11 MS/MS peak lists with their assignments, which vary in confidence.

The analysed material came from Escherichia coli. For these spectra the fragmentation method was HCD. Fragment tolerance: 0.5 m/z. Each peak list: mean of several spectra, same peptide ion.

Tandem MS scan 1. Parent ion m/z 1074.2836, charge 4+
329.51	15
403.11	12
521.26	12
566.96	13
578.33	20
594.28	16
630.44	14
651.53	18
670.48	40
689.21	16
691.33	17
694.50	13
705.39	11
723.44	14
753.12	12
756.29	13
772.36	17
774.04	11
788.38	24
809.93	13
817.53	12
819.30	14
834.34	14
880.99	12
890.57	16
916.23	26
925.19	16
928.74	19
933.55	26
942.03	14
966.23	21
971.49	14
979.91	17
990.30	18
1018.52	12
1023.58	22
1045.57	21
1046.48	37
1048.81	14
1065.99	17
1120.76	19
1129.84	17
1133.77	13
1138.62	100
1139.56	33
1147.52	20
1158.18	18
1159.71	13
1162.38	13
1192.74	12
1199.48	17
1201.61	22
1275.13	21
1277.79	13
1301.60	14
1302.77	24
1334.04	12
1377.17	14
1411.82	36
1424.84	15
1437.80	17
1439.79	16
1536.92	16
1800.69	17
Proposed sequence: AGIEAVYLSGWQVAADANLAASMYPDQSLYPANSVPAVVER
Match confidence: about even, 60%
Ion assignments: 403.11 y3+, 670.48 y6+, 521.26 y10++, 1138.62 y11+, 1301.60 y12+, 651.53 y12++, 817.53 b8+, 1023.58 y10-H2O+, 933.55 a10+, 1147.52 b11+ or y21++, 1139.56 y11+ 13C

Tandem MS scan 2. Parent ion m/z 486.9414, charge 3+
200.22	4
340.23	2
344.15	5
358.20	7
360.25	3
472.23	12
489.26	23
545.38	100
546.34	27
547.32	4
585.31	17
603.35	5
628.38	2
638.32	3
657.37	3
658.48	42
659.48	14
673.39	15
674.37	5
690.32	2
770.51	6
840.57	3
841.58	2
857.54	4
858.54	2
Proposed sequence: QMTQLAQLGLLSR
Match confidence: highly likely, 90%
Ion assignments: 545.38 y5+, 658.48 y6+, 857.54 y8+, 489.26 b4+, 673.39 b6+, 358.20 y3-NH3+, 840.57 y8-NH3+, 344.15 b3-NH3+, 472.23 b4-NH3+, 585.31 b5-NH3+, 546.34 y5+ 13C, 659.48 y6+ 13C, 674.37 b6+ 13C, 858.54 y8+ 13C

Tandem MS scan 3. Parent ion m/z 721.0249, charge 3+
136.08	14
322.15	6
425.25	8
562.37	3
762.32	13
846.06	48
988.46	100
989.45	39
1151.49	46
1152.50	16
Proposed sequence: EDLLISGPGKYPEYNFYR
Match confidence: about even, 60%
Ion assignments: 762.32 y5+, 988.46 y7+, 1151.49 y8+, 846.06 y14++, 136.08 Imm-Y, 989.45 y7+ 13C, 1152.50 y8+ 13C

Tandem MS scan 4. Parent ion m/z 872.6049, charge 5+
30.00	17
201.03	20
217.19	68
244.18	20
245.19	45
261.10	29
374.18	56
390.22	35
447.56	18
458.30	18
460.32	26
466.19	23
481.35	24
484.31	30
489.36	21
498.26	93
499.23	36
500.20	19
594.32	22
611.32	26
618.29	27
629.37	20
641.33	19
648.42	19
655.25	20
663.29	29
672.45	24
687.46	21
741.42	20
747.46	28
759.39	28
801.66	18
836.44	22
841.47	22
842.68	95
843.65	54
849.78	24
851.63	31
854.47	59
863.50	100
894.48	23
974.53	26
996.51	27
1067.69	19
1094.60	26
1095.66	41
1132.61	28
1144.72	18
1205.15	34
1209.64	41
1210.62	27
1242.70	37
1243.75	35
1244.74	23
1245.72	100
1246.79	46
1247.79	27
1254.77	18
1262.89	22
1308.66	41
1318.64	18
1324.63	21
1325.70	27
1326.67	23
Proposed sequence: LMEIAQQQHAQQQTAGADASAN[Deamidated]NAKDDDVVDAEFEEVKDK
Match confidence: about even, 45%
Also possible: LMEIAQQQHAQQQTAGADASANN[Deamidated]AKDDDVVDAEFEEVKDK (about even, 45%)
Ion assignments for the first candidate: 390.22 y3+, 489.36 y4+, 618.29 y5+, 747.46 y6+, 894.48 y7+, 1094.60 y9+, 1209.64 y10+, 1308.66 y11+, 842.68 y23+++, 245.19 b2+, 374.18 b3+, 1132.61 b10-H2O+, 217.19 a2+, 244.18 y2-H2O+ or b4++, 1210.62 y10+ 13C

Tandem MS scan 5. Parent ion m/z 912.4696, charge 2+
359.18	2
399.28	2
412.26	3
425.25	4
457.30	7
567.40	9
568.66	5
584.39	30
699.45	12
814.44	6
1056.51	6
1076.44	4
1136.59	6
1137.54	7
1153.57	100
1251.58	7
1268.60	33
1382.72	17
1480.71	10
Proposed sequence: MLVVIDPNQDDQPALR
Match confidence: almost certain, 99%
Ion assignments: 359.18 y3+, 584.39 y5+, 699.45 y6+, 814.44 y7+, 1056.51 y9+, 1153.57 y10+, 1268.60 y11+, 1480.71 y13+, 567.40 y5-NH3+, 1136.59 y10-NH3+, 1251.58 y11-NH3+, 425.25 b4-H2O+

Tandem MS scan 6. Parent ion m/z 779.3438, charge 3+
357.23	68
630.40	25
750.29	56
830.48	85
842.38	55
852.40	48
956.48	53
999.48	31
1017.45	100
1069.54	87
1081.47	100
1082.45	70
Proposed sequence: GLGEMNPEQLWETTM[Oxidation]DPESR
Match confidence: highly likely, 90%
Ion assignments: 750.29 y6+, 1081.47 y9+, 357.23 b4+, 956.48 b9+, 1069.54 b10+, 1082.45 y9+ 13C

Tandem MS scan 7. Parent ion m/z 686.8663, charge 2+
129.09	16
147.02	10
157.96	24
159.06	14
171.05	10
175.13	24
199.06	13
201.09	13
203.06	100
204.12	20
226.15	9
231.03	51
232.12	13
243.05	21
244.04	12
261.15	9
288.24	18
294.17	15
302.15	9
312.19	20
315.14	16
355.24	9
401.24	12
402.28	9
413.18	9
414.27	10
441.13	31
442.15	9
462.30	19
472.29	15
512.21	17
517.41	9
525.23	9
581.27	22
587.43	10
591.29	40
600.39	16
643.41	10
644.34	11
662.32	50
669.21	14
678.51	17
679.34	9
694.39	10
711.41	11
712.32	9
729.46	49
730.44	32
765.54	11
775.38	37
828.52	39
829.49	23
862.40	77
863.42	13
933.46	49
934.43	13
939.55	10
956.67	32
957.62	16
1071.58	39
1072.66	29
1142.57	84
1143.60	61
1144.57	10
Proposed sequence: MVADQVEQAILR
Match confidence: almost certain, 99%
Ion assignments: 175.13 y1+, 288.24 y2+, 401.24 y3+, 472.29 y4+, 600.39 y5+, 729.46 y6+, 828.52 y7+, 956.67 y8+, 1071.58 y9+, 1142.57 y10+, 231.03 b2+, 302.15 b3+, 644.34 b6+, 711.41 y6-H2O+, 939.55 y8-NH3+, 203.06 a2+, 829.49 y7+ 13C, 957.62 y8+ 13C, 1072.66 y9+ 13C, 1143.60 y10+ 13C

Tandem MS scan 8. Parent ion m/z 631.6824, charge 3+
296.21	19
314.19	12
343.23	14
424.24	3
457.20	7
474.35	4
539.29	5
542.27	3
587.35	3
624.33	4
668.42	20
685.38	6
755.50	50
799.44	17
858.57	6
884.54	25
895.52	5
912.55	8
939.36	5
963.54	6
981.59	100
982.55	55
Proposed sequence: LNDVEDILPESLPLGIR
Match confidence: highly likely, 90%
Ion assignments: 668.42 y6+, 755.50 y7+, 884.54 y8+, 981.59 y9+, 343.23 b3+, 799.44 b7+, 912.55 b8+, 963.54 y9-H2O+, 424.24 b4-H2O+, 895.52 b8-NH3+, 982.55 y9+ 13C

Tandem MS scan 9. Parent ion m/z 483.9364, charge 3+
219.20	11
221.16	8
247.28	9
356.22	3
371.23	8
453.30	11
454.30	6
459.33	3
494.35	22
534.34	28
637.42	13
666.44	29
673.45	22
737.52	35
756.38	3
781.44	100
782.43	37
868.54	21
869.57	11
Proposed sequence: LKEAGAVDATFVTK
Match confidence: highly likely, 90%
Ion assignments: 494.35 y4+, 666.44 y6+, 781.44 y7+, 371.23 b3+, 782.43 y7+ 13C

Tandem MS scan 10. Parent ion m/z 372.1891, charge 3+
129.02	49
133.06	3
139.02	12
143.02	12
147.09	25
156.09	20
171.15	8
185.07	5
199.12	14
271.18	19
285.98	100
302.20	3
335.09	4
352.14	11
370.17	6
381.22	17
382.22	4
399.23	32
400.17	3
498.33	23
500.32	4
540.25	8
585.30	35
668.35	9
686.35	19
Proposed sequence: EWLTSVDHK
Match confidence: almost certain, 99%
Ion assignments: 147.09 y1+, 399.23 y3+, 498.33 y4+, 585.30 y5+, 686.35 y6+, 129.02 y1-H2O+, 381.22 y3-H2O+, 668.35 y6-H2O+

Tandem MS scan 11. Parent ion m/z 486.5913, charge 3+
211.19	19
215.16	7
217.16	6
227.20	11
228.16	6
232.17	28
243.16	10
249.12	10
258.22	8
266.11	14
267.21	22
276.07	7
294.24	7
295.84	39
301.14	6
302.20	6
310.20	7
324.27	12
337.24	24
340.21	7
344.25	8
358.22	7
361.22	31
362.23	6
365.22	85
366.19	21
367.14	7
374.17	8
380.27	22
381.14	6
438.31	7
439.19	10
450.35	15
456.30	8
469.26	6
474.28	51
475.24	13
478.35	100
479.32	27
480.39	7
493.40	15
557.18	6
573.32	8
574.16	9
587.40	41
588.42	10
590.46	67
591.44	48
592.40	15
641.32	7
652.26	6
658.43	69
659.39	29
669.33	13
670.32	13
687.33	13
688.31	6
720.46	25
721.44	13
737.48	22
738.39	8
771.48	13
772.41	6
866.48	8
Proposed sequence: GN[Deamidated]TGENLLALLEGR
Match confidence: more likely than not, 75%
Also possible: GNTGEN[Deamidated]LLALLEGR (less likely, 20%)
Ion assignments for the first candidate: 232.17 y2+, 361.22 y3+, 474.28 y4+, 587.40 y5+, 294.24 y5++, 658.43 y6+, 771.48 y7+, 574.16 b6+, 687.33 b7+, 215.16 y2-NH3+, 456.30 y4-H2O+, 557.18 b6-NH3+, 669.33 b7-H2O+, 344.25 b7++ or y3-NH3+, 362.23 y3+ 13C, 475.24 y4+ 13C, 588.42 y5+ 13C, 659.39 y6+ 13C, 688.31 b7+ 13C, 772.41 y7+ 13C